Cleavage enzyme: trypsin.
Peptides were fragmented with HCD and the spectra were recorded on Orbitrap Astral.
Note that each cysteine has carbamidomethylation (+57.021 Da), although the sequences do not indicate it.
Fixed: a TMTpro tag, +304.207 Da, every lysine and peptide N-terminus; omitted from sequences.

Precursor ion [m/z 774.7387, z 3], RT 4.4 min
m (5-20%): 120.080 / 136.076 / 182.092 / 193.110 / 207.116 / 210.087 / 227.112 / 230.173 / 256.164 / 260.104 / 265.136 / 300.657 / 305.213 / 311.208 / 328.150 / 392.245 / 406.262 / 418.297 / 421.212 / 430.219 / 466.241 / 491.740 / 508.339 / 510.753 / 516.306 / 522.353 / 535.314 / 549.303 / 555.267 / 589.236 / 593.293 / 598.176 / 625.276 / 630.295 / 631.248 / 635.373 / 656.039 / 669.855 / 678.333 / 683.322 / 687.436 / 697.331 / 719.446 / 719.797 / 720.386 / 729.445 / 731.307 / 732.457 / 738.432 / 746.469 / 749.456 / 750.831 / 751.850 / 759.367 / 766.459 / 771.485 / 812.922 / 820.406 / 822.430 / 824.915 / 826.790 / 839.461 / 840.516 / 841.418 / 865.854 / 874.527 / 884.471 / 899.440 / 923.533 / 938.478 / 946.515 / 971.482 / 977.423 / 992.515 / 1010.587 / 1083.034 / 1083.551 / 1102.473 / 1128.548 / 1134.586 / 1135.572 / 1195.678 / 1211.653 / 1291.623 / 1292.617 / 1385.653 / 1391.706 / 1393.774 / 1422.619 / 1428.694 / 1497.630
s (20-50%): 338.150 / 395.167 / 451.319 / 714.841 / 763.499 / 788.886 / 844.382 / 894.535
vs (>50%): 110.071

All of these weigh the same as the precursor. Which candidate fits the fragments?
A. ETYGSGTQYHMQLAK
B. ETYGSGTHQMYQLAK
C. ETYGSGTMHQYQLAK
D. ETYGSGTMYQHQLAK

Candidate A, ETYGSGTQYHMQLAK.

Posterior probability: 99%
Marked peaks: 451.319: y1; 522.353: y2; 763.499: y4; 894.535: y5; 516.306: y6(2+); 812.922: y12(2+); 535.314: b2; 899.440: b6; 1128.548: b8; 1291.623: b9; 1428.694: b10; 714.841: b10(2+); 844.382: b12(2+); 746.469: y4-NH3; 406.262: a1; 110.071: H immonium; 136.076: Y immonium; 305.213: whole tag; 1292.617: b9 13C